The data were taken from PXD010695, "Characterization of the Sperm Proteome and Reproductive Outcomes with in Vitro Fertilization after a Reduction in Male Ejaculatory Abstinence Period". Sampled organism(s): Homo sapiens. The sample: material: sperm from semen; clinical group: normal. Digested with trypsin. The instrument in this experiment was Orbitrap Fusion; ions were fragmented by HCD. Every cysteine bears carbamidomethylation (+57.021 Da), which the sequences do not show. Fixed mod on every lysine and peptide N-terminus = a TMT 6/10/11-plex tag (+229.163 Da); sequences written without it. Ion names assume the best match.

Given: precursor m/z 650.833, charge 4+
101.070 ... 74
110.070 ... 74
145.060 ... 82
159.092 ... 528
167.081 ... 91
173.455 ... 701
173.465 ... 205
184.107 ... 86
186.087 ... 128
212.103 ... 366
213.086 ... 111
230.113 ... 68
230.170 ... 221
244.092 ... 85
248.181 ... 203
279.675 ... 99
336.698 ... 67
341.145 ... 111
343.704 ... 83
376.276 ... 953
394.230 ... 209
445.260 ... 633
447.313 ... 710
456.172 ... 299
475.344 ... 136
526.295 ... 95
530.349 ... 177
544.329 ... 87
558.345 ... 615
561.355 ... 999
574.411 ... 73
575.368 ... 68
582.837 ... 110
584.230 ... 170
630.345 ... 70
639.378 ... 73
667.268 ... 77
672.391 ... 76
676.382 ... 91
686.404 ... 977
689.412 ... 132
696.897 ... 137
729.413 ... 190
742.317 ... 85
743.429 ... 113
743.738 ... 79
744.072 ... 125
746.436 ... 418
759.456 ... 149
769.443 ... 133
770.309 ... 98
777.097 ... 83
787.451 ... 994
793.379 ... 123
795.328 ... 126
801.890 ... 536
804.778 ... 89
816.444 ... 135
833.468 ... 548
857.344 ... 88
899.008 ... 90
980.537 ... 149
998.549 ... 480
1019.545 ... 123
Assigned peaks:
376.276  y1 +K
447.313  y2 +A
561.355  y3 +N
689.412  y4 +Q
746.436  y5 +G
833.468  y6 +S
1019.545  y7 +W
801.890  y12++
445.260  b2 +SQ
558.345  b3 +I
686.404  b4 +Q
787.451  b5 +T
998.549  b7 +PN
544.329  y3-NH3
672.391  y4-NH3
336.698  y4-NH3++
729.413  y5-NH3
816.444  y6-NH3
793.379  y12-NH3++
769.443  b5-H2O
980.537  b7-H2O
530.349  a3
759.456  a5
145.060  int SG
184.107  int PN-CO
186.087  int GQ
212.103  int PN
213.086  int PN(deam)
230.113  int QT
244.092  int N(deam)Q
341.145  int PN(deam)Q
456.172  int PN(deam)QD
584.230  int PN(deam)QDQ
667.268  int PNPN(deam)QD
770.309  int PN(deam)QDQW
101.070  imm Q
159.092  imm W
230.170  tag ion
Likeliest peptide: SQIQTPNPN(deam)QDQWSGQNAK, probability 75%; else SQIQTPNPNQ(deam)DQWSGQNAK, probability 10%; else SQIQTPNPNQDQ(deam)WSGQNAK, probability 5%
These differ only in where the modification sits.
Species: Homo sapiens